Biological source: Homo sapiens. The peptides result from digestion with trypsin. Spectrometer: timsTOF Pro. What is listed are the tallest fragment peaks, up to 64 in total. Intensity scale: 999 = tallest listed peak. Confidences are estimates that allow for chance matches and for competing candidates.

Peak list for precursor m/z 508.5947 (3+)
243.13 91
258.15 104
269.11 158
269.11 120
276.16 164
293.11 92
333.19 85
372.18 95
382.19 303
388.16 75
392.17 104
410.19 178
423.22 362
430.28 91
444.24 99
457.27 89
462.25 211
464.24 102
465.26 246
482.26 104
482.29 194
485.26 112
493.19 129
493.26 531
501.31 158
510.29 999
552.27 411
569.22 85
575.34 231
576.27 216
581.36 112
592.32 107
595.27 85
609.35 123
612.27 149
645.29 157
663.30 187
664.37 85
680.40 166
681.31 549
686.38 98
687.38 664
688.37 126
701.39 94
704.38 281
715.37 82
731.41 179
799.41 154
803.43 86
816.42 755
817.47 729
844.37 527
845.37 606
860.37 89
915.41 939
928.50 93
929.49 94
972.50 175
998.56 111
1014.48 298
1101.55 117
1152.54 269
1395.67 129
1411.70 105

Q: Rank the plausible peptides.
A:
#1 KLMHVAYEEFEK 99%

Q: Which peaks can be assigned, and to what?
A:
y2-H2O 258.15
internal MH 269.11
y2 276.16
internal YE 293.11
internal LMH 382.19
y3 423.22
a4 482.29
internal AYEE 493.19
b4-NH3 493.26
b4 510.29
y4 552.27
internal YEEF 569.22
y9(2+) 576.27
a5 581.36
b5-NH3 592.32
b5 609.35
y5-H2O 663.30
b6 680.40
y5 681.31
y6 844.37
y7 915.41
b8 972.50
y8 1014.48
b9 1101.55
y11 1395.67

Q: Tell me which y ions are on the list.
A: y2, y3, y4, y5, y6, y7, y8, y9 and y11.

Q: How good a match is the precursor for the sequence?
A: Expected m/z 508.5903; deviation +8.7 ppm.

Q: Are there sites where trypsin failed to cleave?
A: 1, after K1.